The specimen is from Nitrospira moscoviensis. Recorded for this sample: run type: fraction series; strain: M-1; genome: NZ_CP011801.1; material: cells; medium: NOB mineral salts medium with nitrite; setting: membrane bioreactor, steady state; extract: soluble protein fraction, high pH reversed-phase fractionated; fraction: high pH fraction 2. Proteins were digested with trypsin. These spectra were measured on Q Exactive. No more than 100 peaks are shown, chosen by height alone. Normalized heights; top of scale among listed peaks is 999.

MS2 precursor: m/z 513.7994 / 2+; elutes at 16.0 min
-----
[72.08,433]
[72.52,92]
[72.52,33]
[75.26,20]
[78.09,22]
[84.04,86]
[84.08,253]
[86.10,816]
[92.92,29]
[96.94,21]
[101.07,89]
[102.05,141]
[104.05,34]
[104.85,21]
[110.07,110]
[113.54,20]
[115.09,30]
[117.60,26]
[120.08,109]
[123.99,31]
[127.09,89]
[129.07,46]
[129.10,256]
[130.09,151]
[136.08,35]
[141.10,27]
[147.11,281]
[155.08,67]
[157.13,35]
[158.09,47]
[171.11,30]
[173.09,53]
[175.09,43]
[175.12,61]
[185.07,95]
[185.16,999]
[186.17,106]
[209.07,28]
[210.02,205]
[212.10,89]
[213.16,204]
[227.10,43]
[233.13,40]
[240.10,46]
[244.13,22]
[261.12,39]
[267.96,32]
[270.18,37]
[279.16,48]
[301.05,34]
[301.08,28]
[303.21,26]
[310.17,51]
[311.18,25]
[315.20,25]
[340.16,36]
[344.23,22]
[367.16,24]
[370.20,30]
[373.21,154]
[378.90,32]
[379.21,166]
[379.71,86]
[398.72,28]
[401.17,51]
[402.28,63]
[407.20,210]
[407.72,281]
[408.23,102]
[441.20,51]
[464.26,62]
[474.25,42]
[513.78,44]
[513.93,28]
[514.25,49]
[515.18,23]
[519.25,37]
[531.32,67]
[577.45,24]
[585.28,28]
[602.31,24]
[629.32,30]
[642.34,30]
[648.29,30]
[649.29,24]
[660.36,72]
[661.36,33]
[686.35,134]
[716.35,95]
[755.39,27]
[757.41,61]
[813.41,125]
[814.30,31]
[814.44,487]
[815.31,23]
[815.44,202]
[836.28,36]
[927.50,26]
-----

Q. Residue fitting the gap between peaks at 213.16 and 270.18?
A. Gap 57.02: glycine (G), residue mass 57.02.

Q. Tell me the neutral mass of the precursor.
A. The calculation (m/z − 1.00728) × 2 returns 1025.584 Da.

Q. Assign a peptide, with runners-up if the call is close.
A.
1) VIGPEEVRK | 0.99

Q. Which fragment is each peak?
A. {"72.08": "Imm-V", "84.04": "Imm-E-H2O", "84.08": "Imm-K-NH3", "86.10": "Imm-L/I", "102.05": "Imm-E", "127.09": "int(GP-CO)", "129.10": "y1-H2O", "130.09": "y1-NH3", "147.11": "y1", "155.08": "int(GP)", "171.11": "int(IG)", "185.16": "a2", "186.17": "a2 isotope", "213.16": "b2", "227.10": "int(PE)", "270.18": "b3", "303.21": "y2", "370.20": "y6-H2O++", "379.21": "y6++", "379.71": "y6++ isotope", "398.72": "y7-H2O++", "402.28": "y3", "407.72": "y7++", "464.26": "y8++", "531.32": "y4", "642.34": "y5-H2O", "660.36": "y5", "661.36": "y5 isotope", "757.41": "y6", "814.44": "y7", "815.44": "y7 isotope", "927.50": "y8"}
Likely interfering peptide: LVPNQTPEK, charge 2, m/z 513.28; its peaks: y3 373.21, y4 474.25, y5 602.31, y6 716.35, y7 813.41